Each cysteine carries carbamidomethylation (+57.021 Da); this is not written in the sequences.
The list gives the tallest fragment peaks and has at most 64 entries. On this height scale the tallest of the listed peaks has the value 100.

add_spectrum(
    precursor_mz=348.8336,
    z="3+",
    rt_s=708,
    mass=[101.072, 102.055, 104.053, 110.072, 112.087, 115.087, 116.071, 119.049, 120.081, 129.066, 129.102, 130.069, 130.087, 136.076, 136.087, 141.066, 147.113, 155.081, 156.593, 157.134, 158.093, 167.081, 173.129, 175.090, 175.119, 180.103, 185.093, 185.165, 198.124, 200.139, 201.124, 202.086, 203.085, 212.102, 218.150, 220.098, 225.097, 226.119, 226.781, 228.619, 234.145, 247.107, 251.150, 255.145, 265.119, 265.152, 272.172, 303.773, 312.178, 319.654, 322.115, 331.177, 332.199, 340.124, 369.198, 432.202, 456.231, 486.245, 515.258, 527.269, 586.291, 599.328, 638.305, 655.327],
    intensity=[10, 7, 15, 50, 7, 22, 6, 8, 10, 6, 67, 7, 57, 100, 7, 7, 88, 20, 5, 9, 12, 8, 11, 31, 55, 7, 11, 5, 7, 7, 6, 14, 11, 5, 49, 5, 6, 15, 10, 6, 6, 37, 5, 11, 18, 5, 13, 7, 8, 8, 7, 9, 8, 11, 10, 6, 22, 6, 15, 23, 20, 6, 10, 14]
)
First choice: EYPQASGHR
ID confidence: 99%
Mods: none | Calculated monoisotopic mass: 1043.4785 Da | Error: +0.5 ppm | Backbone bonds with an ion: 6 of 8 | Protein's organism: Drosophila melanogaster | Residues whose order the peaks leave open: E1-P3
Labelled peaks:
ion	m/z
imm. Q	101.072
a1	102.055
imm. H	110.072
imm. R-NH3	112.087
imm. Y	136.076
y2^2+	156.593
y1-NH3	158.093
y1	175.119
y4^2+	228.619
a2	265.119
y2	312.178
y6-NH3^2+	319.654
y3	369.198
y4	456.231
y5	527.269
y6-NH3	638.305
y6	655.327

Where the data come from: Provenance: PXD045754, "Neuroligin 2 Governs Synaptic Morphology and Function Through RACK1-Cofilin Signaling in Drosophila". Biological source: Drosophila melanogaster. The sample: extract: affinity pull-down. The proteins had been digested by trypsin. MS2 spectra: HCD, acquired on Q Exactive.